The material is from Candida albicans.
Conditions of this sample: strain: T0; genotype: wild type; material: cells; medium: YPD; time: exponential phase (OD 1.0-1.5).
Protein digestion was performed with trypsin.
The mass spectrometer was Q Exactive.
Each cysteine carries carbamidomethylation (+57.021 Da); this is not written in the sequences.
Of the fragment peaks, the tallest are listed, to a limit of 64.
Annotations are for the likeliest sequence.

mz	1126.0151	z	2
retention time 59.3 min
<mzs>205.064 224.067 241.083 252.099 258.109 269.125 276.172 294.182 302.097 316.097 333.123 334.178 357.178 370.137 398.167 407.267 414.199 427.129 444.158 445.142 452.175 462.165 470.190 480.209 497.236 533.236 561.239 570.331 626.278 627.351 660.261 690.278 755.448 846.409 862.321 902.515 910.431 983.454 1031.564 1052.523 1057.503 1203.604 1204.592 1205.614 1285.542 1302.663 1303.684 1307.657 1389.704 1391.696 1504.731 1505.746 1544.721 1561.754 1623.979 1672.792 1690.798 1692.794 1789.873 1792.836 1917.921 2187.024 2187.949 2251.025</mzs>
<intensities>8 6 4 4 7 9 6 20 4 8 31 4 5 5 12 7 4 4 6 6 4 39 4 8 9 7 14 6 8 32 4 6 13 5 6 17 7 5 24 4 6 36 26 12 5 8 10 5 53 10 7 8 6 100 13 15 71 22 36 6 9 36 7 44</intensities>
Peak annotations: y_2 (294.182), y_3 (407.267), y_4 (570.331), y_5 (627.351), y_6 (755.448), y_7 (902.515), y_8 (1031.564), y_10 (1203.604), y_11 (1302.663), y_12 (1389.704), y_13 (1504.731), y_14 (1561.754), y_15 (1690.798), y_16 (1789.873), b_2 (205.064), b_3 (333.123), b_4 (462.165), b_5 (561.239), b_6 (690.278), b_8 (862.321), y_2-H2O (276.172), y_14-NH3 (1544.721), y_15-H2O (1672.792), b_3-CH4SO (269.125), b_3-NH3 (316.097), b_4-CH4SO (398.167), b_4-H2O (444.158), b_4-NH3 (445.142), b_5-CH4SO (497.236), b_6-CH4SO (626.278), a_5 (533.236), precursor (2251.025), internal-QE (258.109), internal-EGD (302.097), internal-GYI (334.178), internal-QEV (357.178), internal-GQEV (414.199), y_13+i (1505.746)
First choice: M[+15.9949]GQEVEGDSVGDEFKGYIFK
Reliability: 99%
PTMs: oxidation on M1
Monoisotopic mass: 2250.0151 Da
Error: +0.3 ppm
Bonds covered: 16 of 19
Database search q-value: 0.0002
Source protein: Small ribosomal subunit protein eS6 (RPS6A, A0A1D8PL99)
Neutral mass: 2250.016 Da